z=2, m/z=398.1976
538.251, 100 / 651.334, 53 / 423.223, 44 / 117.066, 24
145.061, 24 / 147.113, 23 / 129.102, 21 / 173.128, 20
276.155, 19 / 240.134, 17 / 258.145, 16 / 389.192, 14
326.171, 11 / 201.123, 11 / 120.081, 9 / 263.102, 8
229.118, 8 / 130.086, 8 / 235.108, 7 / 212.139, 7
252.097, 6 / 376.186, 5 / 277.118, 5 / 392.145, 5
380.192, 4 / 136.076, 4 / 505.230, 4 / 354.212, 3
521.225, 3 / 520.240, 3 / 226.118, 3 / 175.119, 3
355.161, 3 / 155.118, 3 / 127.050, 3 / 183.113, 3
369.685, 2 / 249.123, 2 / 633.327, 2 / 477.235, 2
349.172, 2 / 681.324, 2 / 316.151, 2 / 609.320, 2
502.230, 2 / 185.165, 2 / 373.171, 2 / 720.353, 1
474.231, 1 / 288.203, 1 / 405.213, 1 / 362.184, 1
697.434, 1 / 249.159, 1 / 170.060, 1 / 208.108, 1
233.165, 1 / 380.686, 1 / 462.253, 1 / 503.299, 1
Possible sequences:
#1 GSLDFEK | very high, 99%
Mods: none | Precursor mass error: -0.5 ppm | Matched intensity: 90% | Backbone bonds with an ion: 6 of 6 | Neutral mass: 794.381 Da
Peak identities: y1 = 147.113, y2 = 276.155, y3 = 423.223, y4 = 538.251, y5 = 651.334, y5++ = 326.171, y6++ = 369.685, b2 = 145.061, b3 = 258.145, b4 = 373.171, b5 = 520.240, y1-H2O = 129.102, y1-NH3 = 130.086, y3-H2O = 405.213, y4-NH3 = 521.225, y5-H2O = 633.327, y6-H2O = 720.353, b2-H2O = 127.050, b3-H2O = 240.134, b4-H2O = 355.161, b5-H2O = 502.230, a2 = 117.066, prec-H2O++ = 389.192, int. SL-CO = 173.128, int. SL-H2O = 183.113, int. SL = 201.123, int. LD = 229.118, int. DF-CO = 235.108, int. FE-CO = 249.123, int. DF = 263.102, int. FE = 277.118, int. SLD = 316.151, int. LDF = 376.186, int. DFE = 392.145, int. LDFE = 505.230, imm F = 120.081

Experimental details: Fragmentation = HCD. Sample: chemically synthesised peptides.